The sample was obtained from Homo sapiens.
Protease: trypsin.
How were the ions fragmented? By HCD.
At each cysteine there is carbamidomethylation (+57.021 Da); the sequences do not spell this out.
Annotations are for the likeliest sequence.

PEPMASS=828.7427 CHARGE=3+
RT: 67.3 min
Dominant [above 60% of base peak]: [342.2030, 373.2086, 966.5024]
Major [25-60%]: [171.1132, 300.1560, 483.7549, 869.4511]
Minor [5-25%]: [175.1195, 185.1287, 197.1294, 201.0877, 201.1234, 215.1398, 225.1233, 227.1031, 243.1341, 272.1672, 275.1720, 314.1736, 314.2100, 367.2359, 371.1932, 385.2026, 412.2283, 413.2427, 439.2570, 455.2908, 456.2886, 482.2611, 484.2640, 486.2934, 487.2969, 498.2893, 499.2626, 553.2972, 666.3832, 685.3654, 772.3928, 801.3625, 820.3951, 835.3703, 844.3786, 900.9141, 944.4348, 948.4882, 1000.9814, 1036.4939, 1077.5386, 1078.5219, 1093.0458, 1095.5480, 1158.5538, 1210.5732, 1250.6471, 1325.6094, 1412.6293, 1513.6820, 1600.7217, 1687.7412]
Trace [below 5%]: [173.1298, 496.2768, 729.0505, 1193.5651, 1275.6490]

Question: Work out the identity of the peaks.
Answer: 275.1720 = y3+ | 412.2283 = y4+ | 499.2626 = y5+ | 685.3654 = y7+ | 772.3928 = y8+ | 869.4511 = y9+ | 966.5024 = y10+ | 483.7549 = y10++ | 1095.5480 = y11+ | 1210.5732 = y12+ | 1325.6094 = y13+ | 1412.6293 = y14+ | 1513.6820 = y15+ | 1600.7217 = y16+ | 1687.7412 = y17+ | 844.3786 = y17++ | 900.9141 = y18++ | 944.4348 = y19++ | 1000.9814 = y20++ | 1036.4939 = y21++ | 1093.0458 = y22++ | 171.1132 = b2+ | 300.1560 = b3+ | 413.2427 = b4+ | 201.1234 = y2-NH3+ | 948.4882 = y10-H2O+ | 1077.5386 = y11-H2O+ | 1078.5219 = y11-NH3+ | 835.3703 = y17-H2O++ | 666.3832 = b7-H2O+ | 185.1287 = internal LA | 201.0877 = internal AE | 215.1398 = internal EL-CO | 225.1233 = internal EL-H2O | 227.1031 = internal EP | 243.1341 = internal EL | 314.1736 = internal AEL | 314.2100 = internal LSL | 371.1932 = internal PSSV

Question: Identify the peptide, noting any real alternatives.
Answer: VAELALSLSSTSDDEPPSSVSHGAK
P(correct): 0.99

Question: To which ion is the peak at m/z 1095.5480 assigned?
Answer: Identity of m/z 1095.5480: y11+ - the last 11 residues (EPPSSVSHGAK), charge 1+.